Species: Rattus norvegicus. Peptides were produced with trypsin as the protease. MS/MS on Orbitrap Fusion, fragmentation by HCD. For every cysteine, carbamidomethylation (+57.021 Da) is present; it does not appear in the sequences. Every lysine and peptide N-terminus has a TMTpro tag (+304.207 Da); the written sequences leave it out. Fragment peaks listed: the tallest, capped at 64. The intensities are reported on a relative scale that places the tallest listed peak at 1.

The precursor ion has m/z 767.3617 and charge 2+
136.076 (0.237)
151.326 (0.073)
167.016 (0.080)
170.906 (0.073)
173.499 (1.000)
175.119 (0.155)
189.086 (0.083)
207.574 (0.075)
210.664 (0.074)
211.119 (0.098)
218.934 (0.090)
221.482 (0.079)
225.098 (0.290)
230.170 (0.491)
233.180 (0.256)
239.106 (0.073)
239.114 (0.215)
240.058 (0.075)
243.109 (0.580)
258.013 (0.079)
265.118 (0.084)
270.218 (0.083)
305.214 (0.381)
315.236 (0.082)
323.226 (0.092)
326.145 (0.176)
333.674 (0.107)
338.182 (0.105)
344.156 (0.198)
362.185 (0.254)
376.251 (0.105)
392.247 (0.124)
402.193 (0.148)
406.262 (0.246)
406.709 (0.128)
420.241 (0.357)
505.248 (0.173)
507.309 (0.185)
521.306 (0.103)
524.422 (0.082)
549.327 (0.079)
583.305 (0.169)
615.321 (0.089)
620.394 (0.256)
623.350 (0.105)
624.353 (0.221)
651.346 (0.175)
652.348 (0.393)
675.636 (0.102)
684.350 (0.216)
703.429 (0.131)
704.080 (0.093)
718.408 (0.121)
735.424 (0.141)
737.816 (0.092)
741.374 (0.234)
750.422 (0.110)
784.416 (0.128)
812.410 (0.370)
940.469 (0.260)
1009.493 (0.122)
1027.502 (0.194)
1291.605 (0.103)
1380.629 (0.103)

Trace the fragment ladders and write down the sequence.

Charge 2+ and m/z 767.3617 put the neutral mass of the precursor at 1532.709 Da.

Beginning at a proton (1.007), read the b ions from the N-terminus:
b1 420.241: +419.234 = D with the terminal +304.21
b2 583.305: +163.064 = Y
b3 684.350: +101.045 = T
b4 741.374: +57.024 = G
b5 812.410: +71.036 = A
b6 940.469: +128.059 = Q
b7 1027.502: +87.033 = S
b9 1291.605: +264.103 = maybe T + Y; order not shown
MH+ - H2O - last b ion: 224.10 = maybe H + S; order not shown

Partial sequence: DYTGAQS[gap 264.103][gap 224.10].

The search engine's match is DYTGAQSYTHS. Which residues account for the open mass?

YT weighs 264.111, for the gap of 264.103.
HS weighs 224.091, for the gap of 224.10.
Whole peptide: calculated 1532.707 Da, measured 1532.709.

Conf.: 0.99
Assigned peaks: y2 = 243.109 | intact tag = 305.214 | b5 = 812.410 | b1 = 420.241 | y2-18 = 225.098 | b6 = 940.469 | immonium Y = 136.076 | b4 = 741.374 | b3 = 684.350 | y3 = 344.156 | b7 = 1027.502 | y3-18 = 326.145 | b2 = 583.305 | a5 = 784.416 | a1 = 392.247 | b7-18 = 1009.493 | b9 = 1291.605